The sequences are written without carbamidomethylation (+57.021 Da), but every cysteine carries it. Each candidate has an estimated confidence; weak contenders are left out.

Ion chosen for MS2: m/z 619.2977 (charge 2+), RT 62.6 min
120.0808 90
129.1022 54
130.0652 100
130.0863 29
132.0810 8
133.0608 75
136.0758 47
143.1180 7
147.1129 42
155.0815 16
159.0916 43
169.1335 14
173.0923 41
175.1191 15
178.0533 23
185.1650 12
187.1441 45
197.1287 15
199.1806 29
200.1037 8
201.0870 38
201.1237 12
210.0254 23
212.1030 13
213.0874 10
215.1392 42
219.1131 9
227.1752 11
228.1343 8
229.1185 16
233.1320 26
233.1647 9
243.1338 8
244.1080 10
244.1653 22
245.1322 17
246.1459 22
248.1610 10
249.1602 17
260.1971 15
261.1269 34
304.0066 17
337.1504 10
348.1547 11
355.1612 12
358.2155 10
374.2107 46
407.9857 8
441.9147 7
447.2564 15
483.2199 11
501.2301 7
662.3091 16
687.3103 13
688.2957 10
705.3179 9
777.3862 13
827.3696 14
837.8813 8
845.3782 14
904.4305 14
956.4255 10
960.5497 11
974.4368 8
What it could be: {"QAATEFGWTLN": "99%"}
Modifications: none
Elemental formula: C56H80N14O18
Mass error: +2.7 ppm
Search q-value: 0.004
Protein match: 6-phosphogluconate dehydrogenase, decarboxylating (PGD, P52209)
Species: Homo sapiens
Neutral mass: 1236.581 Da
Termini: one end was not made by the enzyme
Identified fragments:
  120.0808 immonium F
  133.0608 y1+
  159.0916 immonium W
  200.1037 b2+
  228.1343 y2-H2O+
  229.1185 y2-NH3+
  246.1459 y2+
  355.1612 b4-NH3+
  483.2199 b5-H2O+
  501.2301 b5+
  687.3103 b7-H2O+
  688.2957 b7-NH3+
  705.3179 b7+
  974.4368 b9-H2O+

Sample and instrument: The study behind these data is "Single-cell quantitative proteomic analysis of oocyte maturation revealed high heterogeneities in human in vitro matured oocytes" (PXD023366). organism=Homo sapiens. Experimental condition: material: oocyte (single cell); time: germinal vesicle stage; treatment: none (immature). The protein sample was treated with trypsin for digestion. Peptides were fragmented with HCD and the spectra were recorded on Q Exactive HF.